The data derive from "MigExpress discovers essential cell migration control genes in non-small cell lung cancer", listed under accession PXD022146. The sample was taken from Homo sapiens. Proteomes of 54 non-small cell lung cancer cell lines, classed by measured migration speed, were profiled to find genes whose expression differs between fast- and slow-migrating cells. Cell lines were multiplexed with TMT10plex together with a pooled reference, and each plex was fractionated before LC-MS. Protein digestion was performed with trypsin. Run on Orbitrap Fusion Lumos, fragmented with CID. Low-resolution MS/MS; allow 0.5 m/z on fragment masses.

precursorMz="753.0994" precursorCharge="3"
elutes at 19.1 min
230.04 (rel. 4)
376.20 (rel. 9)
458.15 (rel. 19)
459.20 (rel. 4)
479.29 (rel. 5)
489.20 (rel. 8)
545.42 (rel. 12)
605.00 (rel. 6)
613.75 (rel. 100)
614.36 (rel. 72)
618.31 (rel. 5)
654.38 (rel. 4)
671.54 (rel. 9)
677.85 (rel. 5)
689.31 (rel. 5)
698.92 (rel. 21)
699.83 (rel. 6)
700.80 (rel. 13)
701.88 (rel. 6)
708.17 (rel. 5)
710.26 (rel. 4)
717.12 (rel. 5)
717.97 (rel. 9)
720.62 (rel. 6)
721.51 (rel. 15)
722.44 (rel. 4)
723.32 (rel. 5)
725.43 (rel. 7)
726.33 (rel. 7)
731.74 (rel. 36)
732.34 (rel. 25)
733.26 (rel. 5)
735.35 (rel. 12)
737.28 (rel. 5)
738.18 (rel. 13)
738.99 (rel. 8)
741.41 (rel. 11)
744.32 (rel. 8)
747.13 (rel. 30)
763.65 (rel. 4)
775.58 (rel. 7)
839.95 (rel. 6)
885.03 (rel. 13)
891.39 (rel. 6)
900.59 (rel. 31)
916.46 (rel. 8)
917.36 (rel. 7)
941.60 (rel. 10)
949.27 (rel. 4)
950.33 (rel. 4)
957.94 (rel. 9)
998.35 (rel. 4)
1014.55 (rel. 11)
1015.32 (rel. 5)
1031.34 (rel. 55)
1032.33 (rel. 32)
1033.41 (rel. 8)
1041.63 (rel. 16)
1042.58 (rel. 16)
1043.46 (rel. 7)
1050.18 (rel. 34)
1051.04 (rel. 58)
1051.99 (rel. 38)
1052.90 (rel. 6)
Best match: [TMT6plex]-IDGSNTVDHK[TMT6plex]NEIK[TMT6plex] - very high, 99%
Mods: a TMT 6/10/11-plex tag on the N-terminus, a TMT 6/10/11-plex tag on K10 and a TMT 6/10/11-plex tag on K14
Molecular formula: C89[13C]12H168N23[15N]3O31
Precursor error: +3.6 ppm
Bond coverage: 9 of 13
Protein: 5'-3' exoribonuclease 1 (XRN1, Q8IZH2)
Residues: 1365-1378
Organism: Homo sapiens
Fragment matches: {"y1 +K[TMT6plex]": 376.20, "y2 +I": 489.20, "y3 +E": 618.31, "y4 +N": 732.34, "y5++ +K[TMT6plex]": 545.42, "y6++ +H": 613.75, "y7++ +D": 671.54, "y12++": 900.59, "y13++ +D": 957.94, "b2 +[TMT6plex]-ID": 458.15, "b7": 916.46, "b8 +D": 1031.34, "b12++": 885.03, "b13++ +I": 941.60, "prec-H2O+++": 747.13, "b2 M+1": 459.20, "y4 M+1": 733.26, "b8 M+1": 1032.33}